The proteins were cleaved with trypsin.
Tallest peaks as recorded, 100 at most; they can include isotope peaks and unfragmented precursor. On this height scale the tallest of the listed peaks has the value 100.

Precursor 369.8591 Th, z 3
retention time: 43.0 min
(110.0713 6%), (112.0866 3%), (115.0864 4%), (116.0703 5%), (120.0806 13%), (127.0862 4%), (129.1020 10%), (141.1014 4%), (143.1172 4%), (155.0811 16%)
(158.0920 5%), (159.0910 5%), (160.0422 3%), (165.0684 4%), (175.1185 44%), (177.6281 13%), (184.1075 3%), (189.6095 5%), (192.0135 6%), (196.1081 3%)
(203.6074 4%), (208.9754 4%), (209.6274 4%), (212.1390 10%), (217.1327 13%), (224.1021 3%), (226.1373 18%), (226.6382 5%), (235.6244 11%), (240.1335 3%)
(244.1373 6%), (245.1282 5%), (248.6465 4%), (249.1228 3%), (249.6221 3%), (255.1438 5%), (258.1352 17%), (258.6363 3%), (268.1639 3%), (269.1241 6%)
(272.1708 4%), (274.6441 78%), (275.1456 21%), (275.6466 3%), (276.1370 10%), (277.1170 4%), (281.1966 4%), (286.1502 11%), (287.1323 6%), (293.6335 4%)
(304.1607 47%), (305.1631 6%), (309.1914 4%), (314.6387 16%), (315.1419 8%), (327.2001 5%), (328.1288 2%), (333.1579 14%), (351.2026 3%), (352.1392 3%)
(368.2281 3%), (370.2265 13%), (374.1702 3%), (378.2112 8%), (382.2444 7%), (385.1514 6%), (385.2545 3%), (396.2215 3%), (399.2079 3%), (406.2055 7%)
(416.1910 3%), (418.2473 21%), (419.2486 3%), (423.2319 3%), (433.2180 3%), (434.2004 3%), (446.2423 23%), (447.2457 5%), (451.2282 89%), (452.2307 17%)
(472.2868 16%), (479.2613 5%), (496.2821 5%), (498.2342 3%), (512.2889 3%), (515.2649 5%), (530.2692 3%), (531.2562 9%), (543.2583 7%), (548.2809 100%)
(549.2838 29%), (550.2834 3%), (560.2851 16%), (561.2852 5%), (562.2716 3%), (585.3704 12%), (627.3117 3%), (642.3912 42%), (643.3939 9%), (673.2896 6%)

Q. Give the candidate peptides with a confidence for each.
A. M[Oxidation]KGLNPFER
How sure: confident, 99%

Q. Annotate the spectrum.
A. y1 at 175.1185; y2 at 304.1607; y3 at 451.2282; y4 at 548.2809; y4++ at 274.6441; b2 at 276.1370; b3 at 333.1579; b4 at 446.2423; b5 at 560.2851; y1-NH3 at 158.0920; y2-H2O at 286.1502; y2-NH3 at 287.1323; y3-H2O at 433.2180; y3-NH3 at 434.2004; y4-H2O at 530.2692; y4-NH3 at 531.2562; b2-CH4SO at 212.1390; b4-CH4SO at 382.2444; b5-CH4SO at 496.2821; b5-NH3 at 543.2583; a4 at 418.2473; int PF-CO at 217.1327; int PF at 245.1282; int FE-CO at 249.1228; int FE at 277.1170; int PFE at 374.1702; immonium R-NH3 at 112.0866; immonium F at 120.0806; y4++ isotope at 275.1456; y4++ 2nd isotope at 275.6466; y2 isotope at 305.1631; a4 isotope at 419.2486; b4 isotope at 447.2457; y3 isotope at 452.2307; y4 isotope at 549.2838; y4 2nd isotope at 550.2834; b5 isotope at 561.2852

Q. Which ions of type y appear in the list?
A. y1, y2, y3 and y4.